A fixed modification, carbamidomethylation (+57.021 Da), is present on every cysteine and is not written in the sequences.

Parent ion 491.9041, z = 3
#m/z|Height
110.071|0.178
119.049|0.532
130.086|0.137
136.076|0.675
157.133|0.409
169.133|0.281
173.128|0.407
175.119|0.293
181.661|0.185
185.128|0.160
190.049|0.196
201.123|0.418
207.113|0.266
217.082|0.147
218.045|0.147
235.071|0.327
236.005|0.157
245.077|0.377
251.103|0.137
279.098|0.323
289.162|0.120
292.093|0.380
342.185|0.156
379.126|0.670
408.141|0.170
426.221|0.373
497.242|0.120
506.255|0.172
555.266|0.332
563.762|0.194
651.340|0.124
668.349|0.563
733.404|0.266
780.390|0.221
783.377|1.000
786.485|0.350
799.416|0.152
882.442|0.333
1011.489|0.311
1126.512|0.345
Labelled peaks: 175.119: y1, 289.162: y2, 426.221: y3, 555.266: y4, 668.349: y5, 783.377: y6, 882.442: y7, 1011.489: y8, 506.255: y8²⁺, 1126.512: y9, 563.762: y9²⁺, 185.128: b2, 497.242: y8-H2O²⁺, 157.133: a2, 217.082: internal DE-CO, 245.077: internal DE, 251.103: internal YD-CO, 279.098: internal YD, 408.141: internal YDE, 110.071: H immonium, 136.076: Y immonium
Candidate: IAYDEVDIEHNR
Confidence in the match: secure
Mods: none
Explained intensity: 56%
Cleavages seen: 10 of 11
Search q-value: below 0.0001
Stretches of unproven order: I1-A2

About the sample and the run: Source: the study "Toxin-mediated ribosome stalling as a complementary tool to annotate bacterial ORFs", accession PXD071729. Source organism: Mycobacterium tuberculosis H37Rv. The digestion used trypsin. Analysis was carried out on Orbitrap Eclipse.